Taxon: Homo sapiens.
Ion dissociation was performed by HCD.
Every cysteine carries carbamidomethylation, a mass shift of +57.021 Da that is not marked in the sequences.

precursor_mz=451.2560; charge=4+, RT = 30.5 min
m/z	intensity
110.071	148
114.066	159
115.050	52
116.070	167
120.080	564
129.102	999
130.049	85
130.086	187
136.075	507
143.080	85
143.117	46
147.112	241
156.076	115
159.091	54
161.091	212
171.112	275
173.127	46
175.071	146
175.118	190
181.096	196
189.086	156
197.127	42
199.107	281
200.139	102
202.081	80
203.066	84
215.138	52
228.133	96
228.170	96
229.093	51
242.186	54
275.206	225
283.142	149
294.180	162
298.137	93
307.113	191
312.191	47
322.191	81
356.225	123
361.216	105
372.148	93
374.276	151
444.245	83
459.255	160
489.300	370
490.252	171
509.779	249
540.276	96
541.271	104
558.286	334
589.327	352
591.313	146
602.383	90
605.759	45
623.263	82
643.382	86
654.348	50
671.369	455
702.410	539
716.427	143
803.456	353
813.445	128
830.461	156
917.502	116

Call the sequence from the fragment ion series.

Charge 4+ and m/z 451.2560 put the neutral mass of the precursor at 1800.995 Da.

y-ion series, C-terminus onward, starting at 19.018 (water plus a proton):
y1 147.112: +128.094 = K
y2 275.206: +128.094 = K
y3 374.276: +99.070 = V
y4 489.300: +115.024 = D
y5 602.383: +113.083 = L/I
y6 716.427: +114.044 = N
y7 830.461: +114.034 = N
y8 917.502: +87.041 = S
Intact peptide (MH+) less the final y ion: 884.50 = residues left unassigned

Start at 1.007 (a proton) and follow the b series from the N-terminus:
b2 203.066: +202.059 = a gap that fits A + M, or D + S (order open)
b4 444.245: +241.179 = a gap that fits K + L/I (order open)
b5 558.286: +114.041 = N
b6 671.369: +113.083 = L/I

The complement of y 917.502 lies 214.14 from b 671.369: a gap that fits L/I + T (order open)

The steps fix [gap 202.059][gap 241.179]NL[gap 214.14]SNNLDVKK, where a mass stands for residues that they leave open. Read L as L or I.

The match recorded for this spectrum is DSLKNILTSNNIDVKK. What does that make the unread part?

202.059: DS, 202.059 by calculation
241.179: LK, 241.179 by calculation
214.14: LT, 214.132 by calculation
The whole peptide comes to 1800.995 Da, against 1800.995 measured.

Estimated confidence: very strong, 99%
Fragment assignments:
ion	m/z
y1-H2O	129.102
y1-NH3	130.086
y1	147.112
a2	175.071
b2	203.066
y2	275.206
b3-H2O	298.137
internal LKN	356.225
y3	374.276
b4	444.245
y8++	459.255
y4	489.300
y9++	509.779
b5-H2O	540.276
b5	558.286
y5	602.383
b6-NH3	654.348
b6	671.369
y6	716.427
y7-NH3	813.445
y7	830.461
y8	917.502